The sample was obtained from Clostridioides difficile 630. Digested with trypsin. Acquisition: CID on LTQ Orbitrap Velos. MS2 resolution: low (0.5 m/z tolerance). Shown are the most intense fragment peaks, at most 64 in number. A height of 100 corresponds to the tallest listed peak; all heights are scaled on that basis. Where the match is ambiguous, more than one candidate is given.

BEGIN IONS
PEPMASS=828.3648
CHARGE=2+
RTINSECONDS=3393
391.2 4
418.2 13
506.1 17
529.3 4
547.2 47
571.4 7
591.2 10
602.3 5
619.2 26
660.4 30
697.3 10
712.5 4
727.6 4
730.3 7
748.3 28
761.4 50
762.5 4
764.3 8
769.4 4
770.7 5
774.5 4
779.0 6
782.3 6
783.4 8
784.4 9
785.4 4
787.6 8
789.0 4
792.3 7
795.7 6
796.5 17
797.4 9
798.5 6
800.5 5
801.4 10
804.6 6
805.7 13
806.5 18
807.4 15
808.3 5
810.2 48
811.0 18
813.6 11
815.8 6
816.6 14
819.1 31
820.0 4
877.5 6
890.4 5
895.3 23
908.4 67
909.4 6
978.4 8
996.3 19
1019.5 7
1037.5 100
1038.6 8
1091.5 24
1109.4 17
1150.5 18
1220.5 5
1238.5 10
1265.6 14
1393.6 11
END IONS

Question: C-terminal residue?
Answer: Arginine (R).

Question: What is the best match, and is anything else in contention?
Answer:
* DM[Oxidation]QDIEFTIENER - confident, 99%

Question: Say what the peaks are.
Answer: y3 418.2 | y4 547.2 | y5 660.4 | y6 761.4 | y7 908.4 | y8 1037.5 | y9 1150.5 | y10 1265.6 | y11 1393.6 | y11++ 697.3 | b3 391.2 | b4 506.1 | b5 619.2 | b6 748.3 | b7 895.3 | b8 996.3 | b9 1109.4 | b10 1238.5 | y4-H2O 529.3 | y7-H2O 890.4 | y8-H2O 1019.5 | b5-NH3 602.3 | b6-H2O 730.3 | b8-H2O 978.4 | b9-H2O 1091.5 | b10-H2O 1220.5 | a5 591.2 | parent-H2O++ 819.1 | y6 iso1 762.5 | y7 iso1 909.4 | y8 iso1 1038.6